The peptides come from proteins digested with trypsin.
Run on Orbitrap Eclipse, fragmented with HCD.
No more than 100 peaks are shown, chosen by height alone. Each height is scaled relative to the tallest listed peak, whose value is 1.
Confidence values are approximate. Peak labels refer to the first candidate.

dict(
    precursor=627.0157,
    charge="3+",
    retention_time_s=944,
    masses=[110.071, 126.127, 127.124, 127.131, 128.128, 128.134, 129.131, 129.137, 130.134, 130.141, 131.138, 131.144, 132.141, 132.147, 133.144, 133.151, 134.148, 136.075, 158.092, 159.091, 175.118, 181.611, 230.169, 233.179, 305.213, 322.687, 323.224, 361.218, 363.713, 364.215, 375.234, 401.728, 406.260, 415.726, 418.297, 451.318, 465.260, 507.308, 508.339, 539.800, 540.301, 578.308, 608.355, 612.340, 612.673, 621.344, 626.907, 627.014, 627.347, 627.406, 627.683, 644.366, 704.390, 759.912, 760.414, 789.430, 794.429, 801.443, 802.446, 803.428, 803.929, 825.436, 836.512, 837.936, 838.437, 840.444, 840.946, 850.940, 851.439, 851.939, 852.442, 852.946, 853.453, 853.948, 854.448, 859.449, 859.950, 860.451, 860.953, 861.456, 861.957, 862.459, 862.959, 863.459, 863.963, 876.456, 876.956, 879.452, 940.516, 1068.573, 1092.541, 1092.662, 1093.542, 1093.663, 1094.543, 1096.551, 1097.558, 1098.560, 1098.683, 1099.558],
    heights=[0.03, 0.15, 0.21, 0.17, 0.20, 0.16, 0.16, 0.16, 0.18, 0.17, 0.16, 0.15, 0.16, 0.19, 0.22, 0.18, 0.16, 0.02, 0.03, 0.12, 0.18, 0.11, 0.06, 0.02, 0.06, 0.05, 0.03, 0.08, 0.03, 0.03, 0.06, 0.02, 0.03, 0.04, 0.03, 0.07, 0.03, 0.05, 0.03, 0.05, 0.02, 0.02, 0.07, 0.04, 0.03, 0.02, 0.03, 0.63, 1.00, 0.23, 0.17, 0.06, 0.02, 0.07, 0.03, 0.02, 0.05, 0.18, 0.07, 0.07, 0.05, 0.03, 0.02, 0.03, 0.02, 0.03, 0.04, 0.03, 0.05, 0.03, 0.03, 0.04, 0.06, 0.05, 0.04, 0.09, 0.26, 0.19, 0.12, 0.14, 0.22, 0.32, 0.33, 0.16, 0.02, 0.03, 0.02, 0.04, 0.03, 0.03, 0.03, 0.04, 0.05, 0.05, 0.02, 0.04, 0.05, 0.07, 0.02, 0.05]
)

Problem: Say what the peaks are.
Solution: y1 +R at 175.118; y3 +SV at 361.218; y6 +TLE at 704.390; y7 +P at 801.443; b1 +(tmtpro)-T at 406.260; b2 +T at 507.308; b3 +T at 608.355; b4 +W at 794.429; b6 2+ +QR at 539.800; b10 2+ at 759.912; b11 2+ +S at 803.428; y1-NH3 at 158.092; y8-NH3 at 940.516; y9-NH3 at 1068.573; p-NH3 3+ at 621.344; p 3+ at 627.014; immonium W at 159.091; tag ion at 305.213; reporter ion at 126.127; reporter ion at 127.124; reporter ion at 127.131; reporter ion at 128.128; reporter ion at 128.134; reporter ion at 129.131; reporter ion at 129.137; reporter ion at 130.134; reporter ion at 130.141; reporter ion at 131.138; reporter ion at 131.144; reporter ion at 132.141; reporter ion at 132.147; reporter ion at 133.144; reporter ion at 133.151; reporter ion at 134.148; b6 2+ isotope at 540.301; p 3+ isotope at 627.347; p 3+ 2nd isotope at 627.683; b10 2+ isotope at 760.414; y7 isotope at 802.446; b11 2+ isotope at 803.929

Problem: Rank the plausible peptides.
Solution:
* (tmtpro)-TTTWQRPTLESVR 99%

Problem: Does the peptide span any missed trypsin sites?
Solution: The peptide contains none.

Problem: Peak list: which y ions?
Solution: y1, y3, y6 and y7.

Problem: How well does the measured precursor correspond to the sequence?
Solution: Since the calculated m/z is 627.0167, the error works out to -1.7 ppm.